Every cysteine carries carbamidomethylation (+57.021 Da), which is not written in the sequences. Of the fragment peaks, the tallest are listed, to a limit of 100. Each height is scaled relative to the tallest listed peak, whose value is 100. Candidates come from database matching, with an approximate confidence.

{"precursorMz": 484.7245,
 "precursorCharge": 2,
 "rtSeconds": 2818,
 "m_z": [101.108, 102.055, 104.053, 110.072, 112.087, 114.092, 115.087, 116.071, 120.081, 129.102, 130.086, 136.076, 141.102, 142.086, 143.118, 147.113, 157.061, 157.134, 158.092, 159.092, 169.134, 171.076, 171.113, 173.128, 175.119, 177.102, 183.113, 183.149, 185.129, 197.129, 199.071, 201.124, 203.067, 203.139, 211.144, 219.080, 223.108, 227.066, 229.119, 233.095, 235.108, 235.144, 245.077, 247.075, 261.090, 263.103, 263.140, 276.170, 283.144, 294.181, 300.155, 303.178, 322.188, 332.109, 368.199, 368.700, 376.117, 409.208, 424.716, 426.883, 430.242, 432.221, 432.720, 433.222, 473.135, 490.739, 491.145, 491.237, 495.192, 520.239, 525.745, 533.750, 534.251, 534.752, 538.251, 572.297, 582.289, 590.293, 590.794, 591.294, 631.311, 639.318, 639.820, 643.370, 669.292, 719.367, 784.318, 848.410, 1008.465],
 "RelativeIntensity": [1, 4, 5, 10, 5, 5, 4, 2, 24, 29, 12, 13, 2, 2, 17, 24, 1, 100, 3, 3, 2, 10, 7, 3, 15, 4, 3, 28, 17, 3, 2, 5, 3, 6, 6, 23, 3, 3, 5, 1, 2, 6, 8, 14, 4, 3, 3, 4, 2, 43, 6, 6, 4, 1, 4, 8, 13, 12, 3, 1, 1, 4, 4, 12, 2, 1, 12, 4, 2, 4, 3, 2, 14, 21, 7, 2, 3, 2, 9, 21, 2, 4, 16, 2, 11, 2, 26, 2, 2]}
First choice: ALDMEDFK, 0.99
Elemental formula: C42H65N9O15S; Calculated mass: 967.4321 Da; Precursor error: +2.4 ppm; Explained intensity: 47%; Cleavages seen: 6 of 7; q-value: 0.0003
Fragment ions: 157.134 is a2, 294.181 is y2, 129.102 is y1-H2O, 784.318 is y6, 147.113 is y1, 120.081 is immonium F, 185.129 is b2, 376.117 is int DME, 409.208 is y3, 491.145 is int DMED, 130.086 is y1-NH3, 669.292 is y5, 538.251 is y4, 300.155 is b3, 104.053 is immonium M, 520.239 is y4-H2O, 276.170 is y2-H2O, 102.055 is immonium E, 101.108 is immonium K

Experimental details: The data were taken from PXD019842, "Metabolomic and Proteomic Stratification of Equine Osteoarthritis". Sample from Equus caballus. Synovial fluid from horses with varying osteoarthritis severity was analysed by label-free proteomics, both native and after ProteoMiner depletion. The study aims to find protein markers that stratify osteoarthritis severity. Sample details: material: synovial fluid; extract: ProteoMiner depleted. Protease used: trypsin. The mass spectrometer used for acquisition was Q Exactive.